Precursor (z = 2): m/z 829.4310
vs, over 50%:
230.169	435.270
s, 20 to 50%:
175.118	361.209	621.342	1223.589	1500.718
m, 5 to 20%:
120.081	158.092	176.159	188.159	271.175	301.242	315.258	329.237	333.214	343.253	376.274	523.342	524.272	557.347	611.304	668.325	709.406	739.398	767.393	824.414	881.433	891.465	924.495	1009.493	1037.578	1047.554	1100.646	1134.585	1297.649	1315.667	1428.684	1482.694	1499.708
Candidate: [TMT6plex]-MYSGVGGQVDFLR [almost certain, 99%]
Mods: a TMT 6/10/11-plex tag on the N-terminus
Molecular formula: C71[13C]4H117N18[15N]O21S
Theoretical neutral mass: 1656.8497 Da
Precursor mass error: -1.3 ppm
Explained intensity: 65%
Bond coverage: 10 of 12
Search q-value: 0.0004
From protein: Uncharacterized protein (NEMVEDRAFT_v1g237598, A7SYK6)
Location: 381-393
Organism: Nematostella vectensis
Neutral mass: 1656.847 Da
Order taken from the database: V9-D10, F11-L12
Fragment annotation: 175.118 (y1 +R), 435.270 (y3 +FL), 891.465 (y8), 1047.554 (y10 +GV), 1134.585 (y11 +S), 1297.649 (y12 +Y), 361.209 (b1 +[TMT6plex]-M), 524.272 (b2 +Y), 611.304 (b3 +S), 668.325 (b4 +G), 767.393 (b5 +V), 824.414 (b6 +G), 881.433 (b7 +G), 1009.493 (b8 +Q), 1223.589 (b10 +VD), 158.092 (y1-NH3), 271.175 (y2-NH3), 333.214 (a1), 739.398 (a5), 120.081 (imm F), 230.169 (intact tag)

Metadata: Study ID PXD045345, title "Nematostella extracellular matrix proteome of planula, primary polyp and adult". The analysed material came from Nematostella vectensis. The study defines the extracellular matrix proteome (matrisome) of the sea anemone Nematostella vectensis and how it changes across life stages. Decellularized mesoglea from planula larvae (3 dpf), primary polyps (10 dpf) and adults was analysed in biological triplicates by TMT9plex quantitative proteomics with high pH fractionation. The proteins had been digested by trypsin. MS instrument: Q Exactive.